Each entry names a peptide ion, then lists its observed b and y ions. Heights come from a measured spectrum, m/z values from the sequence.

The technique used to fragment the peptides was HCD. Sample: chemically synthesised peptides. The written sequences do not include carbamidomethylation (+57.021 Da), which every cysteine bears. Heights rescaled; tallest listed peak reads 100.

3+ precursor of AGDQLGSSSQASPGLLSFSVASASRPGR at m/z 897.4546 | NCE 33
129.066	11	b2
175.119	27	y1
244.093	23	b3
372.151	18	b4
801.433	22	y8
801.442	22	y16 2+
844.958	27	y17 2+
880.476	27	y18 2+
988.021	30	y20 2+
1031.537	41	y21 2+
1075.053	20	y22 2+
1103.564	100	y23 2+
1160.106	26	y24 2+

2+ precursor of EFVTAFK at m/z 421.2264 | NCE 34
147.113	67	y1
277.118	4	b2
294.181	88	y2
365.218	47	y3
466.266	100	y4
565.334	38	y5
712.403	5	y6

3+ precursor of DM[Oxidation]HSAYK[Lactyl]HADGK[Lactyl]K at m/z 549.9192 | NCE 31
147.113	45	y1
263.070	20	b2
347.229	7	y2
364.190	45	y6 2+
400.129	3	b3
404.250	57	y3
461.192	2	b7 2+
464.248	33	y7 2+
487.161	9	b4
519.277	48	y4
529.722	13	b8 2+
545.780	29	y8 2+
558.198	13	b5
565.240	9	b9 2+
581.299	45	y9 2+
590.314	100	y5
622.754	2	b10 2+
624.815	39	y10 2+
651.264	3	b11 2+
693.344	71	y11 2+
721.261	11	b6
727.373	72	y6
921.377	12	b7
927.489	5	y7
1090.553	3	y8
1161.590	2	y9
1248.622	11	y10

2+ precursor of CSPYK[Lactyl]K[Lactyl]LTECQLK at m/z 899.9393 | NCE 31
147.113	89	y1
260.197	40	y2
345.123	1	b3
388.255	15	y3
389.692	12	y6 2+
454.713	11	b6 2+
561.779	3	b8 2+
727.882	9	y10 2+
770.345	23	b11 2+
778.376	1	y6
908.418	6	b6
1091.577	100	y8
1122.550	4	b8
1551.809	3	y11